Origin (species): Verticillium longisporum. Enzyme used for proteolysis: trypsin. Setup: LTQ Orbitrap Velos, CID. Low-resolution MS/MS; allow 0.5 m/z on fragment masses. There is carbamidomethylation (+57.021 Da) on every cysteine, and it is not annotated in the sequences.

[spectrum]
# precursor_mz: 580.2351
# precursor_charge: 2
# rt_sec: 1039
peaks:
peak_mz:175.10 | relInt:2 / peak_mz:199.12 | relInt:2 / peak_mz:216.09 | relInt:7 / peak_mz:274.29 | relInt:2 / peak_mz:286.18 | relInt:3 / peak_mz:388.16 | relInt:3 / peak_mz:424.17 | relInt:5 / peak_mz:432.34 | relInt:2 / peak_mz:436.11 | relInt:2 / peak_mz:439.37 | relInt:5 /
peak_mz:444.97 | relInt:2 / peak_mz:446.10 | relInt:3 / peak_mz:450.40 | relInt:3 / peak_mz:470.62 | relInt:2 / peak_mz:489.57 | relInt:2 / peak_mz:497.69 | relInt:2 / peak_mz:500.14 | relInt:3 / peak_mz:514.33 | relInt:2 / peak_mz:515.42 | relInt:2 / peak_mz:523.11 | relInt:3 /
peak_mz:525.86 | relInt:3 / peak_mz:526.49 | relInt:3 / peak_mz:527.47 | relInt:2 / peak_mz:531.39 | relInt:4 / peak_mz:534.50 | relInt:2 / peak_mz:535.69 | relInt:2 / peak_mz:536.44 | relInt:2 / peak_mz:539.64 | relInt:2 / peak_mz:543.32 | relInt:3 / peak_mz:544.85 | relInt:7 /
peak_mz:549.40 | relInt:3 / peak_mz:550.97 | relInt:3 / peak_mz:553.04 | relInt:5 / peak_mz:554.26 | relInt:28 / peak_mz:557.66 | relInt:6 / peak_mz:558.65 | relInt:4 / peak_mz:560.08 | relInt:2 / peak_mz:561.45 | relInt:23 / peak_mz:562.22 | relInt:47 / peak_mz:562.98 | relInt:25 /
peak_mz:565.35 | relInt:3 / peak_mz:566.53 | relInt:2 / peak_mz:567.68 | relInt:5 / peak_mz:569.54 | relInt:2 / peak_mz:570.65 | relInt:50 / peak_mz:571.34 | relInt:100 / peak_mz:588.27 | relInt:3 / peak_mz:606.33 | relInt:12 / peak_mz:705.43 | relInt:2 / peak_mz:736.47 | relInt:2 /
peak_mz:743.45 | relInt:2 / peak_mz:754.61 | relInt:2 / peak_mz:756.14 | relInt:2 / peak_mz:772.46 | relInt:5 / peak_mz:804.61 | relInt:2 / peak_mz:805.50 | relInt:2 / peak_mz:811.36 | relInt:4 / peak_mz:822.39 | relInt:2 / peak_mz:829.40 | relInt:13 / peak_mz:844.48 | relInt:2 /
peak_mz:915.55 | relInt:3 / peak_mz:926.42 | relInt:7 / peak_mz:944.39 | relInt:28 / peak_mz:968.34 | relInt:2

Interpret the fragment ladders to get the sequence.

The precursor has m/z 580.2351 and charge 2+, which gives a neutral mass of 1158.456 Da.

y ladder, starting at 19.018 for water plus a proton, read from the C-terminus:
y1 175.10: +156.08 = R
y3 439.37: +264.27 = maybe T + Y; order not shown
y4 554.26: +114.89 = D
y(n) 772.46: +218.20 = maybe A + F, or A + M(+15.99), or M + S; order not shown
y(n) 829.40: +56.94 = G
y(n) 944.39: +114.99 = D
Subtract the last y ion from the whole peptide (MH+): 215.07 = maybe K/Q + S, or N + T; order not shown

With a proton (1.007) as the starting point, the b ladder from the N-terminus reads:
b2 216.09: +215.08 = maybe K/Q + S, or N + T; order not shown
b4 388.16: +172.07 = maybe A + T, or D + G; order not shown
b(n) 606.33: +218.17 = maybe A + F, or A + M(+15.99), or M + S; order not shown
b(n) 822.39: +216.06 = maybe D + T, or E + S; order not shown
From the last b ion to the whole peptide (MH+ - H2O): 319.06 = maybe R + Y; order not shown

From b 822.39, y 439.37 and the neutral mass: 101.29 = T
From b 822.39, y 175.10 and the neutral mass: 162.98 = Y

Partial sequence: (215.08 Da)DG(218.17 Da)DTYR.

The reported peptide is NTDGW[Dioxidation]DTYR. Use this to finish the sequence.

The gap of 215.08 is NT, calculated 215.091.
The gap of 218.17 is W[Dioxidation], calculated 218.069.
Calculated mass 1158.458 Da; observed 1158.456 Da.

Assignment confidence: 0.90
Peak assignments: 175.10: y1 | 199.12: b2-NH3 | 216.09: b2 | 388.16: b4 | 439.37: y3 | 554.26: y4 | 571.34: prec-H2O++ | 588.27: b5-H2O | 606.33: b5 | 772.46: y5 | 811.36: y6-H2O | 822.39: b7 | 829.40: y6 | 926.42: y7-H2O | 944.39: y7 | 968.34: b8-NH3